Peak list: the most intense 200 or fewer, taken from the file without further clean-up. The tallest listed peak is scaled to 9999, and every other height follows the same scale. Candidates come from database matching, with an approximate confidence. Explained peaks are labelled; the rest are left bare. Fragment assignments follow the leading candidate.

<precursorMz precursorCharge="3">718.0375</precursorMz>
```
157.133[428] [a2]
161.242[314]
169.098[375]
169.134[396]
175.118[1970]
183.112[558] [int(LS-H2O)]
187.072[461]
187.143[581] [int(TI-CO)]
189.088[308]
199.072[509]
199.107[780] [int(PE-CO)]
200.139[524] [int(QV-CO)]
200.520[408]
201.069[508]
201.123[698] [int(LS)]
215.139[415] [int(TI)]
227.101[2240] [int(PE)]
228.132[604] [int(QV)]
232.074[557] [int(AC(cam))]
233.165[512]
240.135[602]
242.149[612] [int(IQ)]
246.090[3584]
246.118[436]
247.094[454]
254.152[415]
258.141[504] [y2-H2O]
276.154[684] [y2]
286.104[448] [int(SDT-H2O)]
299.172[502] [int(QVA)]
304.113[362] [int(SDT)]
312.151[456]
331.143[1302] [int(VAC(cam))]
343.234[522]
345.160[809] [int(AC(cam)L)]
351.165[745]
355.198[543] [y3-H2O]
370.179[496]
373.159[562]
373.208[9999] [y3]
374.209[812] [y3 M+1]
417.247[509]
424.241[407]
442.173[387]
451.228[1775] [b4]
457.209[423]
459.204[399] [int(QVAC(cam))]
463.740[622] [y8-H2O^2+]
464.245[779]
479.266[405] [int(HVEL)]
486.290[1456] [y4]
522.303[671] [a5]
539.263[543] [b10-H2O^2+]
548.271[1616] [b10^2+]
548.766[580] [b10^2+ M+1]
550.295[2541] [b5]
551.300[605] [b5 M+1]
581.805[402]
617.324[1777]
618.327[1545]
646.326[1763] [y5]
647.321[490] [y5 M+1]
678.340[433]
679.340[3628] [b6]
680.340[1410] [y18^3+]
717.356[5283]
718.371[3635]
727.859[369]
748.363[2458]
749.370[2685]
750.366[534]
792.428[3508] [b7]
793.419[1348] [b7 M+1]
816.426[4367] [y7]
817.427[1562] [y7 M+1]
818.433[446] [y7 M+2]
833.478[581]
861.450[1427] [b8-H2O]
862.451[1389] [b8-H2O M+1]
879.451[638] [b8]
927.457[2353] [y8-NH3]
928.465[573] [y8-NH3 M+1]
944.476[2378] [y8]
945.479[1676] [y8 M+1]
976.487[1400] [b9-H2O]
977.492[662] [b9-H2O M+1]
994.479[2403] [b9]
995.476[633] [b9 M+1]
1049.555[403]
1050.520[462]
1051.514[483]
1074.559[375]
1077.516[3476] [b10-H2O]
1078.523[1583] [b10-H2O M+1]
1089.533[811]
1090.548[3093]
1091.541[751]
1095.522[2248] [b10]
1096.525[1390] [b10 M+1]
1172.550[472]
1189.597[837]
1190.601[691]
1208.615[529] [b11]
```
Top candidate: LAEHVELSDTIQVAC(cam)LPEK
Reliability: very strong
PTMs: carbamidomethylation on C15 | Formula: C93H154N24O32S | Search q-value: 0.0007 | Observed mass: 2151.091 Da | Order not fixed by the main ion series: A2-H4, V13-A14, E18-K19

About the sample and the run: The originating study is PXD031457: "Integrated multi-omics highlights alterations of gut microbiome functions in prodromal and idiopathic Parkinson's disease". Sample conditions: organism: human gut metagenome; material: feces. The digest was prepared with trypsin. Recorded on Q Exactive HF.